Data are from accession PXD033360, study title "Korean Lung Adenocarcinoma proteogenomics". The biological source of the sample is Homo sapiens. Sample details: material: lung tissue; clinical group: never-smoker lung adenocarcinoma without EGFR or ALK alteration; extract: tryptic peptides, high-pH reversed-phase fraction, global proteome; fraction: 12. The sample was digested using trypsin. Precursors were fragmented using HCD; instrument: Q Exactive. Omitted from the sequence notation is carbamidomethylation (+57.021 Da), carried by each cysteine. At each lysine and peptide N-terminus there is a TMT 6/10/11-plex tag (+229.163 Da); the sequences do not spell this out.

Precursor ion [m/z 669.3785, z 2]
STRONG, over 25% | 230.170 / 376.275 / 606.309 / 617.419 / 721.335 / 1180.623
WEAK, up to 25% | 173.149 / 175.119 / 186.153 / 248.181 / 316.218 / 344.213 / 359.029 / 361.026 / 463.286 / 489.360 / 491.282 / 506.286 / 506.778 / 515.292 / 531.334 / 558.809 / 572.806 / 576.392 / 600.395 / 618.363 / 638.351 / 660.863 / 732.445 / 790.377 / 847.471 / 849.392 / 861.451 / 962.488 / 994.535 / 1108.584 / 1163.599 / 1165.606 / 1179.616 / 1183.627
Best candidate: NFDDQLK
Conf.: confident, 99%
PTMs: only the fixed ones
Monoisotopic mass: 1336.7393 Da
Error: +2.4 ppm
Matched intensity: 59%
Bond coverage: 6 of 6
Protein match: Rho GTPase-activating protein 35 (ARHGAP35, Q9NRY4)
Position in protein: 173-179
Organism: Homo sapiens
Order not shown by the fragments: none
Peak annotations:
- 376.275: y1
- 489.360: y2
- 617.419: y3
- 732.445: y4
- 847.471: y5
- 994.535: y6
- 344.213: b1
- 491.282: b2
- 606.309: b3
- 721.335: b4
- 849.392: b5
- 600.395: y3-NH3
- 316.218: a1
- 463.286: a2
- 660.863: precursor-NH3(2+)
- 230.170: intact tag